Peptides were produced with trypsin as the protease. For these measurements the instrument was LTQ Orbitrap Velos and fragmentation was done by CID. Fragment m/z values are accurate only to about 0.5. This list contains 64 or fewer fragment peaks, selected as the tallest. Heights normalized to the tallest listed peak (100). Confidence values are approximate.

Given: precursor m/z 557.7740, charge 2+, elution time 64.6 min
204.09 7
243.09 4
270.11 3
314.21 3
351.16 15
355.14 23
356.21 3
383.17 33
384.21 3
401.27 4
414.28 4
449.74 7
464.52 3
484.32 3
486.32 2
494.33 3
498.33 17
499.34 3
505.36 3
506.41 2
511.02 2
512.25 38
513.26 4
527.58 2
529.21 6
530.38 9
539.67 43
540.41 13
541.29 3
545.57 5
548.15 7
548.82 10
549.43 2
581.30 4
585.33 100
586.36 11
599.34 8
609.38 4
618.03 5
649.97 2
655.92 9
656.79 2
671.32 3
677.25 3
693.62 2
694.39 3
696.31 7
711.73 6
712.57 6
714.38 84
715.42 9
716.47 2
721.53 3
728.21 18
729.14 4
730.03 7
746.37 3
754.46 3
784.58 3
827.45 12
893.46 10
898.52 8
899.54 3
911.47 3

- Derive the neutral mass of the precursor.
  Multiplying (m/z − 1.00728) by 2 gives a neutral mass of 1113.533 Da.

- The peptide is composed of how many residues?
  It has 10 residues.

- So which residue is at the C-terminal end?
  Lysine (K).

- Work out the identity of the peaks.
  204.09 [y2+ +GK] | 351.16 [y3+ +F] | 498.33 [y4+ +F] | 585.33 [y5+ +S] | 714.38 [y6+ +E] | 827.45 [y7+ +L] | 414.28 [y7++] | 898.52 [y8+ +A] | 401.27 [b4+] | 530.38 [b5+ +E] | 911.47 [b8+ +SFF] | 696.31 [y6-H2O+] | 270.11 [b3-H2O+] | 383.17 [b4-H2O+] | 512.25 [b5-H2O+] | 599.34 [b6-H2O+] | 746.37 [b7-H2O+] | 893.46 [b8-H2O+] | 548.82 [precursor-H2O++] | 499.34 [y4+ M+1] | 513.26 [b5-H2O+ M+1] | 586.36 [y5+ M+1] | 715.42 [y6+ M+1] | 899.54 [y8+ M+1]

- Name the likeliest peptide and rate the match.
  ESALESFFGK, probability 0.99

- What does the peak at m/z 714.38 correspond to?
  The peak at m/z 714.38 belongs to y6+, i.e. the last 6 residues (ESFFGK), charge 1+.

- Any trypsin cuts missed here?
  Zero.

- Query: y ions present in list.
  y2, y3, y4, y5, y6, y7 and y8.

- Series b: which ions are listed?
  b4, b5 and b8.